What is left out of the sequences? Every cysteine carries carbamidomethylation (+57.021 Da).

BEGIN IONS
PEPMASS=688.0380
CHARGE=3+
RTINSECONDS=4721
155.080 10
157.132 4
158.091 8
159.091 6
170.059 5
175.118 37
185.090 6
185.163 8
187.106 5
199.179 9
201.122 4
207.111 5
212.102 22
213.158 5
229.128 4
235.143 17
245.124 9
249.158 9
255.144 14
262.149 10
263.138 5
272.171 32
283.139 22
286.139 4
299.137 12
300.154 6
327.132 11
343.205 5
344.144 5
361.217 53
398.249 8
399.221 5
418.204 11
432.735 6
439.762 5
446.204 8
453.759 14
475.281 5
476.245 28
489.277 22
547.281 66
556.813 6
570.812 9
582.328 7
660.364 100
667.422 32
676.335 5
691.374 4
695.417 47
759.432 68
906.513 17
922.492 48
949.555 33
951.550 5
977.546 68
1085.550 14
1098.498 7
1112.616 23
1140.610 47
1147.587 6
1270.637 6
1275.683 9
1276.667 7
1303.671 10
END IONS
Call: AGLRPSIPGGAYYVLADVSR
Posterior probability: 99%
Other contenders: none found
Modified residues: none | Formula: C93H148N26O27 | Theoretical neutral mass: 2061.1007 Da | Mass error: -4.1 ppm | Matched intensity: 86% | Backbone bonds with an ion: 14 of 19 | Source protein: Aminotransferase (NITMOv2_4823, A0A0K2GJS5) | Location: 307-326 | Species: Nitrospira moscoviensis | Measured neutral mass: 2061.092 Da | Order taken from the database: A1-R4, P5-S6
Fragment matches: 155.080 (int. PG), 158.091 (y1-17), 175.118 (y1), 185.090 (int. PS), 185.163 (int. VL-28), 187.106 (int. VS), 201.122 (int. SI), 212.102 (int. PGG), 213.158 (int. VL), 235.143 (int. YV-28), 245.124 (y2-17), 262.149 (y2), 263.138 (int. YV), 283.139 (int. PGGA), 286.139 (int. ADV), 299.137 (int. YY-28), 300.154 (int. LAD), 327.132 (int. YY), 343.205 (y3-18), 361.217 (y3), 398.249 (b4), 399.221 (int. VLAD), 446.204 (int. PGGAY), 453.759 (b10^2+), 476.245 (y4), 489.277 (b11^2+), 547.281 (y5), 570.812 (b12^2+), 582.328 (b6), 660.364 (y6), 667.422 (a7), 695.417 (b7), 759.432 (y7), 906.513 (b10), 922.492 (y8), 949.555 (a11), 977.546 (b11), 1085.550 (y9), 1112.616 (a12), 1140.610 (b12), 1270.637 (y12), 1275.683 (a13), 1303.671 (b13)

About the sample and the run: Source organism: Nitrospira moscoviensis. Sample details: run type: fraction series; strain: M-1; genome: NZ_CP011801.1; material: cells; medium: NOB mineral salts medium with nitrite; setting: membrane bioreactor, steady state; extract: soluble protein fraction, high pH reversed-phase fractionated; fraction: high pH fraction 6. Peptides were generated by digestion with trypsin. For these measurements the instrument was Q Exactive.